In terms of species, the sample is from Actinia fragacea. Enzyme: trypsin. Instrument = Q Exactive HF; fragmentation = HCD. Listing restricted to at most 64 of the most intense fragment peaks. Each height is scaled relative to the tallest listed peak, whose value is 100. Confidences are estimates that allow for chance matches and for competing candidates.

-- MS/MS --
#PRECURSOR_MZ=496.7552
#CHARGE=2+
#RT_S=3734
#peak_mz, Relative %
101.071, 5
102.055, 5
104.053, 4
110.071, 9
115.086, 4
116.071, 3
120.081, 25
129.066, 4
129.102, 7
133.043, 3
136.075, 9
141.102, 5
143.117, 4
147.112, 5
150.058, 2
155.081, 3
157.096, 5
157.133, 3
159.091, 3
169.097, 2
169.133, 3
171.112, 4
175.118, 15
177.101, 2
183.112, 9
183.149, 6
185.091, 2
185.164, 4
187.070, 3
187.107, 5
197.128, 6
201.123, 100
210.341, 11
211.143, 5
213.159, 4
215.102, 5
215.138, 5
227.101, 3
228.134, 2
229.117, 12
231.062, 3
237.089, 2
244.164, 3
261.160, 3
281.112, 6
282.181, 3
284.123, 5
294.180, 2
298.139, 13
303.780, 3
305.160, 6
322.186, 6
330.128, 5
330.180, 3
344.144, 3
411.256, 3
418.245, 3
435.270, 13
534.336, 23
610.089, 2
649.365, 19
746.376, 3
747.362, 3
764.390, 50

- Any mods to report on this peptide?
  No.

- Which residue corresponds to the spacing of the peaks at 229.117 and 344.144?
  The two peaks differ by 115.027; this matches aspartate (D), residue mass 115.027.

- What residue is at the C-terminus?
  R, arginine.

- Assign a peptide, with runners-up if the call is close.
  DLDDVLFR (firm, 99%)

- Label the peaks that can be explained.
  Imm-F (120.081), y1+ (175.118), int. VL-CO (185.164), int. DV-CO (187.107), a2+ (201.123), int. VL (213.159), int. DV (215.102), b2+ (229.117), int. DD (231.062), int. LF (261.160), y2-NH3+ (305.160), y2+ (322.186), int. DDV (330.128), b3+ (344.144), y3-NH3+ (418.245), y3+ (435.270), y4+ (534.336), y5+ (649.365), y6-H2O+ (746.376), y6-NH3+ (747.362), y6+ (764.390)

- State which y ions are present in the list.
  y1, y2, y3, y4, y5 and y6.

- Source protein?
  IQ motif and ankyrin repeat domain-containing protein (LOC116294052, A0A6P8HXP5, Actinia tenebrosa), residues 429 to 436.

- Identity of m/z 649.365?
  That's y5+ at m/z 649.365, in other words the last 5 residues (DVLFR), charge 1+.